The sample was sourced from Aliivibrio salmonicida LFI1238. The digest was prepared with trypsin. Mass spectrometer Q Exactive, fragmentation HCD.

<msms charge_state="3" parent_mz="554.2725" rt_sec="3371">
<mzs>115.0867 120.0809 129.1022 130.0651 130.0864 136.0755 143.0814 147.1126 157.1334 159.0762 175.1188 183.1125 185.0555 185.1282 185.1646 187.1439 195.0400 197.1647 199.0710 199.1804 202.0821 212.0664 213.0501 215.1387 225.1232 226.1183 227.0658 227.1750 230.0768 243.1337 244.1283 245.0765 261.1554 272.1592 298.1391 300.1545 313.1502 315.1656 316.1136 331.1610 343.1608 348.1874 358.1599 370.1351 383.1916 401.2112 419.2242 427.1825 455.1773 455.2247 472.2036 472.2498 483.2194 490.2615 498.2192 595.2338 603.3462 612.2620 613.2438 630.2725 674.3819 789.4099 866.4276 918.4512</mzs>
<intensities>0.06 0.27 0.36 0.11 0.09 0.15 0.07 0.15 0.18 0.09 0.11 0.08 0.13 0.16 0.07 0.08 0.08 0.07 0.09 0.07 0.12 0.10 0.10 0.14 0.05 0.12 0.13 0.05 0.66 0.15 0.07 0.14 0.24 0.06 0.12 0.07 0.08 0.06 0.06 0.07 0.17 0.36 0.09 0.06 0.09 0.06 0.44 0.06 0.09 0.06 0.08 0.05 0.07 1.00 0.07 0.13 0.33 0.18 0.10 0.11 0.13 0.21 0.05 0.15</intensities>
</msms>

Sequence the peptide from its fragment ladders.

Given a precursor m/z of 554.2725 and a charge of 3+, the neutral mass equals 1659.796 Da.

y series, read from the C-terminus, beginning at water plus a proton (19.018):
y1 147.1126: +128.0948 = K
y2 261.1554: +114.0428 = N
y3 348.1874: +87.0320 = S
y4 419.2242: +71.0368 = A
y5 490.2615: +71.0373 = A
y6 603.3462: +113.0847 = L/I
y7 674.3819: +71.0357 = A
y8 789.4099: +115.0280 = D
y9 918.4512: +129.0413 = E
What is left from the last y ion to MH+: 742.35 = a gap that this step does not resolve

b ions read from the N-terminal end; the starting point is a proton (1.007):
b2 230.0768: +229.0695 = perhaps D + N (order unknown)
b3 343.1608: +113.0840 = L/I
b4 472.2036: +129.0428 = E
b6 630.2725: +158.0689 = perhaps A + S, or G + T (order unknown)

The complement of y 918.4512 lies 113.09 from b 630.2725: L/I

Reading, N- to C-terminus: [229.0695 Da]LE[158.0689 Da]LEDALAASNK (unresolved stretches are given as masses). L stands for leucine or isoleucine, which have the same mass.

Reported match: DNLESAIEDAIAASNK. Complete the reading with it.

The gap of 229.0695 is DN, calculated 229.070.
The gap of 158.0689 is SA, calculated 158.069.
The whole peptide comes to 1659.795 Da, against 1659.796 measured.

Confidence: firm, 99%
Annotated peaks:
115.0867	internal-AA-CO
129.1022	y1-H2O
130.0864	y1-NH3
143.0814	internal-AA
147.1126	y1
157.1334	internal-AI-CO
159.0762	internal-SA
185.1282	internal-AI
202.0821	a2
212.0664	b2-H2O
213.0501	b2-NH3
215.1387	internal-LE-CO
225.1232	internal-LE-H2O
227.0658	internal-ED-H2O
230.0768	b2
243.1337	internal-LE
244.1283	y2-NH3
245.0765	internal-ED
261.1554	y2
272.1592	internal-SAI
300.1545	internal-DAI
315.1656	a3
316.1136	internal-EDA
331.1610	y3-NH3
343.1608	b3
348.1874	y3
358.1599	internal-IED
401.2112	y4-H2O
419.2242	y4
455.1773	b4-NH3
472.2036	b4
472.2498	y5-H2O
490.2615	y5
603.3462	y6
612.2620	b6-H2O
613.2438	b6-NH3
630.2725	b6
674.3819	y7
789.4099	y8
918.4512	y9